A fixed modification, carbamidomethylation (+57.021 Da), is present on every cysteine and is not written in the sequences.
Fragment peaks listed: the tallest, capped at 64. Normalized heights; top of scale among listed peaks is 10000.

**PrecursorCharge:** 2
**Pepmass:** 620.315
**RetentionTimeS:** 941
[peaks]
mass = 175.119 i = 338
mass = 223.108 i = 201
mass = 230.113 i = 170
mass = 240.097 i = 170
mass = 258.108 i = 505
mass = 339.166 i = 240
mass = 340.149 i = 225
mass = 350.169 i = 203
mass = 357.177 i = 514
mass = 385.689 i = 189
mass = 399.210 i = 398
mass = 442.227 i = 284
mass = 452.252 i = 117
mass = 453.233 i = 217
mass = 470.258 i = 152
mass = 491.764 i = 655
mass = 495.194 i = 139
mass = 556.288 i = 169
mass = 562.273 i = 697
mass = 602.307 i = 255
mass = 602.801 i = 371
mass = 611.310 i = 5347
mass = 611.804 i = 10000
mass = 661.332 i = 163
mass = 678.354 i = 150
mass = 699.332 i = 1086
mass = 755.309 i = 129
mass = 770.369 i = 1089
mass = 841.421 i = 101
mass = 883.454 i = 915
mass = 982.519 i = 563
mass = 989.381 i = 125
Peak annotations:
175.119  y1 +R
399.210  y3 +SH
562.273  y4 +Y
699.332  y5 +H
350.169  y5 2+
770.369  y6 +A
385.689  y6 2+
883.454  y7 +L
442.227  y7 2+
982.519  y8 +V
491.764  y8 2+
556.288  y9 2+ +E
258.108  b2 +QE
357.177  b3 +V
470.258  b4 +L
678.354  b6 +AH
841.421  b7 +Y
240.097  b2-H2O
339.166  b3-H2O
340.149  b3-NH3
452.252  b4-H2O
453.233  b4-NH3
661.332  b6-NH3
230.113  a2
611.310  parent-H2O 2+
611.804  parent-NH3 2+
Leading candidate: QEVLAHYSHR
Certainty: secure, 99%
Modifications: none
Measured neutral mass: 1238.615 Da
Residues the ladder does not order: S8-H9

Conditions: Conditions of this sample: run type: standard. The peptide ions were fragmented by HCD. Source: synthetic peptides.